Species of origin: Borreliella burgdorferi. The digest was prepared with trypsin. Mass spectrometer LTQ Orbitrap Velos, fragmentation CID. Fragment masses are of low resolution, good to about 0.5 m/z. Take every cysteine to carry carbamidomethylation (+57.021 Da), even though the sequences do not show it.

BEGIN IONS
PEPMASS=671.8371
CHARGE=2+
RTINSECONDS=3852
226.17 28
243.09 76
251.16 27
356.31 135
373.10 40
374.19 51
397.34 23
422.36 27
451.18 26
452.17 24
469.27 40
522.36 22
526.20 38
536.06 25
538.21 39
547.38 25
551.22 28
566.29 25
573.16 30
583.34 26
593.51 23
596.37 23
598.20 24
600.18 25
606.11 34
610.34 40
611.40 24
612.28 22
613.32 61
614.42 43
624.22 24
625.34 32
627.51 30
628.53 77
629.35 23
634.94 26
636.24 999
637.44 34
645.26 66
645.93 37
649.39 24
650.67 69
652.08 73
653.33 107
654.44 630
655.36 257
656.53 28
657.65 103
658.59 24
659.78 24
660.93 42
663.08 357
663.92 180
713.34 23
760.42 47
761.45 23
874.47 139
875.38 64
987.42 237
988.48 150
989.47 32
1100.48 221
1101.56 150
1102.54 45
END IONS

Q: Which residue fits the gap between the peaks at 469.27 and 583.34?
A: Taking the difference yields 114.07, in agreement with asparagine (N), residue mass 114.04.

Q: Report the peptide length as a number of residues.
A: It contains 11 residues.

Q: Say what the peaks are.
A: [(397.34, "y3+ +SYK"), (526.20, "y4+ +E"), (613.32, "y5+ +S"), (760.42, "y6+ +F"), (874.47, "y7+ +N"), (987.42, "y8+ +L"), (1100.48, "y9+ +I"), (243.09, "b2+ +NQ"), (356.31, "b3+ +I"), (469.27, "b4+ +L"), (583.34, "b5+ +N"), (596.37, "y5-NH3+"), (226.17, "b2-NH3+"), (566.29, "b5-NH3+"), (713.34, "b6-NH3+"), (663.08, "precursor-H2O++"), (761.45, "y6+ M+1"), (875.38, "y7+ M+1"), (988.48, "y8+ M+1"), (1101.56, "y9+ M+1")]

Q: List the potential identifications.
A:
1. NQILNFSESYK, secure

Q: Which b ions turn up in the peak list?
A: b2, b3, b4 and b5.

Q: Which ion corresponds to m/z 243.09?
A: m/z 243.09, ion b2+, the first 2 residues (NQ), charge 1+.